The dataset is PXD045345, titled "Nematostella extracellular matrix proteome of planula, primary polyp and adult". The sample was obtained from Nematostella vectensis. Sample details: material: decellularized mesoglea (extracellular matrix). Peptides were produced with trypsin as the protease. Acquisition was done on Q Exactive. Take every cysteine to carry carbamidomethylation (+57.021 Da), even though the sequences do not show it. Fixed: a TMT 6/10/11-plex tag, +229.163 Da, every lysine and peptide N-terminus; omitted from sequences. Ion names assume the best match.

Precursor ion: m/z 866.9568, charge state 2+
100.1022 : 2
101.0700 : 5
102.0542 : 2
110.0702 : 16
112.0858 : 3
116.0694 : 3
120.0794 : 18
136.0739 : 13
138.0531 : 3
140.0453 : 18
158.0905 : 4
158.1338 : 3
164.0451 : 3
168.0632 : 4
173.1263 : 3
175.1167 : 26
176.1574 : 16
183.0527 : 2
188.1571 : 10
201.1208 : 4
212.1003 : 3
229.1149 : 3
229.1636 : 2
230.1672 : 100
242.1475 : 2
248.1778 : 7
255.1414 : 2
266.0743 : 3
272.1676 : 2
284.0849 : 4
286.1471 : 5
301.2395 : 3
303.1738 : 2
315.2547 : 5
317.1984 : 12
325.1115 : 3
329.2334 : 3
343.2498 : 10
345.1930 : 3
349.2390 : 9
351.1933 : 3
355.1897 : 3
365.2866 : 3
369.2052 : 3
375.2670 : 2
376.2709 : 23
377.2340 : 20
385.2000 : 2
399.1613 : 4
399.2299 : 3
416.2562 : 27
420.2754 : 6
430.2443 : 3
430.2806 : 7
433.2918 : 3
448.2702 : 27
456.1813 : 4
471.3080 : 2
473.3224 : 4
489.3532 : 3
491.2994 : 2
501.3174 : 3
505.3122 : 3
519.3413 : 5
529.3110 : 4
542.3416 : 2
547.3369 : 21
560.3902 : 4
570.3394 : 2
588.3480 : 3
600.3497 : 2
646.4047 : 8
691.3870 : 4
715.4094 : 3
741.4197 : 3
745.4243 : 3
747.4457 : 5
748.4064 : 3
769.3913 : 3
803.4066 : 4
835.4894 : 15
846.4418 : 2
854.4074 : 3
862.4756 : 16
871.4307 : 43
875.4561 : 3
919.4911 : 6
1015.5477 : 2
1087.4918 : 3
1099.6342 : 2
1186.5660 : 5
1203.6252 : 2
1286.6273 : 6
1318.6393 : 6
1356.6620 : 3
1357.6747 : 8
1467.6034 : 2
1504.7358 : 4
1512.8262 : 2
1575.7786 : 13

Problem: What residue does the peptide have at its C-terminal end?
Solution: Residue: arginine (R).

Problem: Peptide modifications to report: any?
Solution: Modifications to report: none.

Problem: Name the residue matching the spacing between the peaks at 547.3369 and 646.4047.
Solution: The gap equals 99.0678 and corresponds to valine (V), which has a residue mass of 99.0684.

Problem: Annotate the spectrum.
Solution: 175.1167 y1, 303.1738 y2, 416.2562 y3, 871.4307 y7, 1186.5660 y10, 1356.6620 y12, 377.2340 b1, 448.2702 b2, 547.3369 b3, 646.4047 b4, 747.4457 b5, 862.4756 b6, 919.4911 b7, 158.0905 y1-NH3, 286.1471 y2-NH3, 399.2299 y3-NH3, 854.4074 y7-NH3, 349.2390 a1, 420.2754 a2, 519.3413 a3, 399.1613 internal PWD, 456.1813 internal DGPW, 101.0700 Q immonium, 112.0858 R-NH3 immonium, 120.0794 F immonium, 230.1672 intact tag

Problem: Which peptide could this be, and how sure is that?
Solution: FAVVTDGPWDIQR (0.99)